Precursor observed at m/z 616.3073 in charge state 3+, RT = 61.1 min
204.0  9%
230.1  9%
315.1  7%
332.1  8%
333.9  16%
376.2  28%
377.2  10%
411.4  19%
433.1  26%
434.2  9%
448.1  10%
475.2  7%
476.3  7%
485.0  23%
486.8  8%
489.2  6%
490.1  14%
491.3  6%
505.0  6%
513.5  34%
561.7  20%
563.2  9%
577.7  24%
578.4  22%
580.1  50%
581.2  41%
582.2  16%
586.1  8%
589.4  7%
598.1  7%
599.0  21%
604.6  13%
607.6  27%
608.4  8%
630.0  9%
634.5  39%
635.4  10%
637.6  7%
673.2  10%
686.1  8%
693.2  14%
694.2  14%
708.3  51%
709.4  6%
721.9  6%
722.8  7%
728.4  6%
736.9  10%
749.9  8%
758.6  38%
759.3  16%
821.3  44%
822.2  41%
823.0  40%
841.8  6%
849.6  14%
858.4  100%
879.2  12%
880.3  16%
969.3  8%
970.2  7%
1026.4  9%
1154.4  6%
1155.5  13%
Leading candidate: [TMT6plex]-YAEDIFGELFTQAN
Estimated confidence: 99%
PTMs: a TMT 6/10/11-plex tag on the N-terminus
Monoisotopic mass: 1845.8988 Da
Precursor error: +0.7 ppm
Backbone bonds with an ion: 9 of 13
Source protein: Actin-binding protein WASF2 (WASF2, Q9Y6W5)
Taxon: Homo sapiens
Observed mass: 1845.900 Da
Peak assignments:
204.0  9% "y2"
230.1  9% "unknown"
315.1  7% "y3-NH3"
332.1  8% "y3"
333.9  16% "unknown"
376.2  28% "unknown"
377.2  10% "unknown"
411.4  19% "unknown"
433.1  26% "y4"
434.2  9% "y4 M+1"
448.1  10% "unknown"
475.2  7% "unknown"
476.3  7% "unknown"
485.0  23% "unknown"
486.8  8% "unknown"
489.2  6% "unknown"
490.1  14% "unknown"
491.3  6% "unknown"
505.0  6% "unknown"
513.5  34% "b7++"
561.7  20% "unknown"
563.2  9% "y5-NH3"
577.7  24% "b8++"
578.4  22% "unknown"
580.1  50% "y5"
581.2  41% "unknown"
582.2  16% "unknown"
586.1  8% "unknown"
589.4  7% "unknown"
598.1  7% "unknown"
599.0  21% "unknown"
604.6  13% "unknown"
607.6  27% "unknown"
608.4  8% "unknown"
630.0  9% "unknown"
634.5  39% "b9++"
635.4  10% "unknown"
637.6  7% "unknown"
673.2  10% "unknown"
686.1  8% "unknown"
693.2  14% "y6"
694.2  14% "unknown"
708.3  51% "b4 or b10++"
709.4  6% "unknown"
721.9  6% "unknown"
722.8  7% "unknown"
728.4  6% "unknown"
736.9  10% "unknown"
749.9  8% "unknown"
758.6  38% "b11++"
759.3  16% "unknown"
821.3  44% "b5"
822.2  41% "unknown"
823.0  40% "unknown"
841.8  6% "unknown"
849.6  14% "unknown"
858.4  100% "b13++"
879.2  12% "y8"
880.3  16% "unknown"
969.3  8% "unknown"
970.2  7% "unknown"
1026.4  9% "y9"
1154.4  6% "b8"
1155.5  13% "unknown"

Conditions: Source organism: Homo sapiens. Digestion protease: trypsin. Frag. method: CID. Fragment masses are of low resolution, good to about 0.5 m/z.